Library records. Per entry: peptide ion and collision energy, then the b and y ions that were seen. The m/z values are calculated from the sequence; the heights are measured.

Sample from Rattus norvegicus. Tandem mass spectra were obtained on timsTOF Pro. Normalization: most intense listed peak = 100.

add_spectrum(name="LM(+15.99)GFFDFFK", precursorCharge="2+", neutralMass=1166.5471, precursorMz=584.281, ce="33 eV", data=[(294.1812, 66, "y(2)"), (441.2496, 100, "y(3)"), (556.2766, 76, "y(4)"), (703.3450, 56, "y(5)"), (727.3120, 41, "b(6)"), (850.4134, 42, "y(6)"), (907.4349, 59, "y(7)"), (1054.4702, 46, "y(8)")])

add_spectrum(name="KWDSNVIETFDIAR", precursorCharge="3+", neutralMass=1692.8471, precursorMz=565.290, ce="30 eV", data=[(361.6952, 13, "y(6)²⁺"), (430.2085, 22, "b(3)"), (474.2671, 45, "y(4)"), (621.3355, 100, "y(5)"), (631.2834, 49, "b(5)"), (722.3832, 30, "y(6)"), (730.3519, 18, "b(6)"), (843.4359, 9, "b(7)"), (851.4258, 35, "y(7)"), (964.5098, 33, "y(8)"), (972.4785, 21, "b(8)")])

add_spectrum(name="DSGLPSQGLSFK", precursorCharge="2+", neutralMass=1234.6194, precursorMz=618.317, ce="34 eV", data=[(260.0877, 100, "b(3)"), (294.1812, 55, "y(2)"), (373.1718, 72, "b(4)"), (494.2973, 44, "y(4)"), (551.3188, 45, "y(5)"), (679.3774, 78, "y(6)"), (766.4094, 36, "y(7)"), (863.4622, 84, "y(8)"), (1033.5676, 18, "y(10)")])

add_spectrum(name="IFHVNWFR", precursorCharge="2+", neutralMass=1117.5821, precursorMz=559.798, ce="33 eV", data=[(261.1598, 26, "b(2)"), (322.1874, 39, "y(2)"), (398.2187, 100, "b(3)"), (497.2871, 34, "b(4)"), (508.2667, 14, "y(3)"), (622.3096, 40, "y(4)"), (721.3780, 72, "y(5)"), (797.4093, 63, "b(6)"), (858.4370, 34, "y(6)"), (1005.5054, 12, "y(7)")])

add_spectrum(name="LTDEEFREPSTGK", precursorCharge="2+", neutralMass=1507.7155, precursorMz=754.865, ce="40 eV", data=[(392.2140, 100, "y(4)"), (489.2668, 72, "y(5)"), (735.3196, 94, "b(6)"), (774.4105, 64, "y(7)"), (891.4207, 60, "b(7)"), (921.4789, 57, "y(8)"), (1020.4633, 23, "b(8)"), (1204.5481, 47, "b(10)"), (1305.5957, 29, "b(11)"), (1362.6172, 23, "b(12)"), (1395.6387, 28, "y(12)")])

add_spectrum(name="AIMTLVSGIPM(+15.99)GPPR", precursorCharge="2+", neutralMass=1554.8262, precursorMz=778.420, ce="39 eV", data=[(417.2166, 65, "b(4)"), (573.2814, 78, "y(5)"), (670.3341, 100, "y(6)"), (840.4396, 68, "y(8)"), (927.4717, 68, "y(9)"), (1026.5400, 14, "y(10)"), (1240.6719, 34, "y(12)")])